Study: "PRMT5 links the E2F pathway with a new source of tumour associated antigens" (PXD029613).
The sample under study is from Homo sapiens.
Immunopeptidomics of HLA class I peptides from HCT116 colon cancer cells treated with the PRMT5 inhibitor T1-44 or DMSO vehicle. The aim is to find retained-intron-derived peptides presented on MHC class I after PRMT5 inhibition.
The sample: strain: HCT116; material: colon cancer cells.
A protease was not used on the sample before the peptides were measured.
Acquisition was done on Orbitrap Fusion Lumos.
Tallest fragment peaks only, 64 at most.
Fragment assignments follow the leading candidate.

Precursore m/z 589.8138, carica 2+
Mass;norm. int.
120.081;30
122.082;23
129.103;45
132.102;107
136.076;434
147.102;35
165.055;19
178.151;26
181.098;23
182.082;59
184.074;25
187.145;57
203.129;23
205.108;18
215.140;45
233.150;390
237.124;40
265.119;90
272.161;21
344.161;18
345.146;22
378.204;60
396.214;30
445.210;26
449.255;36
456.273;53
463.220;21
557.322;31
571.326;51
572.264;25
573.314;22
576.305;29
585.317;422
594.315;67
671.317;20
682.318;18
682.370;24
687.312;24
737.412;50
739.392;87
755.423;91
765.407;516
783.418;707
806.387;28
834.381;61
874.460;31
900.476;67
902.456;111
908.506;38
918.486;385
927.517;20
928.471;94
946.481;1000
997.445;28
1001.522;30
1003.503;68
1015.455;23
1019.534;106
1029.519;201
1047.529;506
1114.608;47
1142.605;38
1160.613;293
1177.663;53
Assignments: 132.10: y(1) +I, 233.15: y(2) +T, 396.21: y(3) +Y, 594.32: y(5) +PT, 456.27: b(3) +RIW, 585.32: b(4) +E, 682.37: b(5) +P, 783.42: b(6) +T, 946.48: b(7) +Y, 1047.53: b(8) +T, 215.14: y(2)-H2O, 378.20: y(3)-H2O, 576.31: y(5)-H2O, 765.41: b(6)-H2O, 928.47: b(7)-H2O, 1029.52: b(8)-H2O, 557.32: a(4), 755.42: a(6), 918.49: a(7), 1019.53: a(8), 237.12: internal TY-CO, 265.12: internal TY, 463.22: internal PTYT, 136.08: imm Y
Peptide: RIWEPTYTI
Reliability: 99%
Next best: none
Modified residues: none; Molecular formula: C56H83N13O15; Monoisotopic mass: 1177.6132 Da; Precursor error: -0.1 ppm; Share of listed intensity explained: 76%; Bond coverage: 6 of 8; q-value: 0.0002; Precursor neutral mass: 1177.613 Da; Order not shown by the fragments: R1-W3